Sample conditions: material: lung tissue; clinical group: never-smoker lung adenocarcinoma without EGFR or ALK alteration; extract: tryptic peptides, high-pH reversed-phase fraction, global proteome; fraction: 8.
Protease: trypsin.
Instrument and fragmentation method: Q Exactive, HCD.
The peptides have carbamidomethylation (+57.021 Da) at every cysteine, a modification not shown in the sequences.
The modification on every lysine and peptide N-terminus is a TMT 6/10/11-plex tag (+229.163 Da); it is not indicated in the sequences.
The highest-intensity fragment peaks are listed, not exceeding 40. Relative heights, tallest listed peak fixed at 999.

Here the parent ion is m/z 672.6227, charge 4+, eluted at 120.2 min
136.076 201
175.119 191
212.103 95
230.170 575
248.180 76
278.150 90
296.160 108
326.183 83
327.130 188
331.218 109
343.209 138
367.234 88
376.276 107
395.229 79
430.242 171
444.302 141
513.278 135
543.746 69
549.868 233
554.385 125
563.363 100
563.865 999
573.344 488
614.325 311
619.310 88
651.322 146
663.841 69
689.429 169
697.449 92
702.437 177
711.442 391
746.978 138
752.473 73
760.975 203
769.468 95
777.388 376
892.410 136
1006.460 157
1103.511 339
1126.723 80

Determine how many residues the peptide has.
Residues: 20.

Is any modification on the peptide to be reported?
Yes. Reportable: oxidation on M15.

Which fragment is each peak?
175.119 = y1 +R; 343.209 = y3 +PA; 430.242 = y4 +S; 331.218 = b1 +T; 444.302 = b2 +L; 573.344 = b3 +E; 769.468 = b5 +PV; 1126.723 = b6 +K; 563.865 = b6(2+); 711.442 = b9(2+) +PPT; 760.975 = b10(2+) +V; 326.183 = y3-17; 513.278 = y5-18; 614.325 = y6-64; 777.388 = y7-64; 892.410 = y8-64; 1006.460 = y9-64; 1103.511 = y10-64; 702.437 = b9-18(2+); 212.103 = internal-PN; 278.150 = internal-PPT-18; 296.160 = internal-PPT; 327.130 = internal-PND; 395.229 = internal-PPTV; 554.385 = internal-PVK; 136.076 = immonium Y; 230.170 = whole tag

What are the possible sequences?
TLEPVKPPTVPNDYM(ox)TSPAR, 90%